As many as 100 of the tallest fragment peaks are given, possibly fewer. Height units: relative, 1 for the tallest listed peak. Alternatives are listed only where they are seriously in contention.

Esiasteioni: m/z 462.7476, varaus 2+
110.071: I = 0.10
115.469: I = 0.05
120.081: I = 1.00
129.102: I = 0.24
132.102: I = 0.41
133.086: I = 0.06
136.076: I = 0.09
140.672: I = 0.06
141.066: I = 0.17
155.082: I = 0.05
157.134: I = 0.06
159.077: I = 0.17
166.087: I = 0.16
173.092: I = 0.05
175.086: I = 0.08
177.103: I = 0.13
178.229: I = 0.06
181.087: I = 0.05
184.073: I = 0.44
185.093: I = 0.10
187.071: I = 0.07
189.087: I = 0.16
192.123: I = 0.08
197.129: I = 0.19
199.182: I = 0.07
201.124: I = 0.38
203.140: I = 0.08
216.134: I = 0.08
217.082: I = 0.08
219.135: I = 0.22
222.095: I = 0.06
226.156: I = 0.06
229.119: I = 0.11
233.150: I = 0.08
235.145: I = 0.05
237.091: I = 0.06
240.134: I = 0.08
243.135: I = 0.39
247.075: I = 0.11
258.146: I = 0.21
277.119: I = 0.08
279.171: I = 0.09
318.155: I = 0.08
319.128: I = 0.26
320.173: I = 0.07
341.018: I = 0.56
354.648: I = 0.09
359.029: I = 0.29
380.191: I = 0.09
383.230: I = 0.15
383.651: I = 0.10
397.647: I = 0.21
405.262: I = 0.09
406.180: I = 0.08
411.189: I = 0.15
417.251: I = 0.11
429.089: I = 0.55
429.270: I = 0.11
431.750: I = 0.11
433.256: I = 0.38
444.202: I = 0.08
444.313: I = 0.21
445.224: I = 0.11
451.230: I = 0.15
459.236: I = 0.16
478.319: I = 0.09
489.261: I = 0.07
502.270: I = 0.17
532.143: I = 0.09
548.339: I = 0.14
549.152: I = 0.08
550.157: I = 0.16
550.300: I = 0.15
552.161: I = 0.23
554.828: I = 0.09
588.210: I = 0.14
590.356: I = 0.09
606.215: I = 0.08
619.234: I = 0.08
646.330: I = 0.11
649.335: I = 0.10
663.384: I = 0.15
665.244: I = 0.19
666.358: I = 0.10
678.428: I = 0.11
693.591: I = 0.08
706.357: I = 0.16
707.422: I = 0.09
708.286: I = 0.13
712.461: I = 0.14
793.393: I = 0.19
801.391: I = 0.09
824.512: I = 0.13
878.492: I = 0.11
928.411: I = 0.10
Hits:
#1 KEMLFGSL | high
Precursor error: +2.2 ppm
Share of listed intensity explained: 21%
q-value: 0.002
Protein: Nardilysin (NRDC, O43847)
Protein positions: 326-333
Precursor neutral mass: 923.481 Da
Residues whose order the peaks leave open: K1-E2, M3-L4
Peak assignments: 132.102: y1+; 219.135: y2+; 258.146: b2+; 502.270: b4+; 649.335: b5+; 706.357: b6+; 793.393: b7+; 201.124: y2-H2O+; 240.134: b2-H2O+; 120.081: F immonium

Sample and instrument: The sample was taken from Homo sapiens. The sample: material: primary tumor tissue (large intestine); clinical group: colorectal adenocarcinoma; extract: HLA class I peptides (W6/32 immunoprecipitation). No enzymatic digestion preceded the measurement of these peptides. These spectra were measured on Orbitrap Ascend.